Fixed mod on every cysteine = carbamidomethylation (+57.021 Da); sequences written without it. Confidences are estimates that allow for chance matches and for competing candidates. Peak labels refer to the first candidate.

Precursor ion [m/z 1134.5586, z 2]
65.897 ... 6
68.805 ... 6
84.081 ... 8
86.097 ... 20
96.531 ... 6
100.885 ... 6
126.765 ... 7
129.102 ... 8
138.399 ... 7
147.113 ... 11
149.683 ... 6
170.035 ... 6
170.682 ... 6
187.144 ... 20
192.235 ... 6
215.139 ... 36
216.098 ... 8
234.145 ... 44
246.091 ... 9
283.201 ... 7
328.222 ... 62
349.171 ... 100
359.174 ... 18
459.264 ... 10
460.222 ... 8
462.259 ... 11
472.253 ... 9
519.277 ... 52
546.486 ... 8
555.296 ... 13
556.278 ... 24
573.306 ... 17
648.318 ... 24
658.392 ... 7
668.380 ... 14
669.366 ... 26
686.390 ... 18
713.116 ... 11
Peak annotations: 147.113 y1+, 234.145 y2+, 349.171 y3+, 462.259 y4+, 519.277 y5+, 648.318 y6+, 215.139 b2+, 328.222 b3+, 459.264 b4+, 573.306 b5+, 686.390 b6+, 129.102 y1-H2O+, 555.296 b5-H2O+, 556.278 b5-NH3+, 668.380 b6-H2O+, 669.366 b6-NH3+, 187.144 a2+, 658.392 a6+, 216.098 internal NT, 246.091 internal MN, 359.174 internal LMN, 84.081 immonium K-NH3, 86.097 immonium L/I
Candidate peptides:
1) TLLMNLFAESGNTDIEGIDSK [99%]
Mods: none; Formula: C97H158N24O36S; Monoisotopic mass: 2267.0991 Da; Error: +1.6 ppm; Share of listed intensity explained: 84%; Bond coverage: 11 of 20; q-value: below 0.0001; Protein's organism: Cryptococcus neoformans; Precursor neutral mass: 2267.103 Da; Stretches of unproven order: T1-L2, F7-I15

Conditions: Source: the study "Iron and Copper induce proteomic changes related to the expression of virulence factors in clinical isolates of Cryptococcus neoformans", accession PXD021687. Taxonomy: Cryptococcus neoformans VNI. The peptides come from proteins digested with trypsin. Acquired on Q Exactive HF.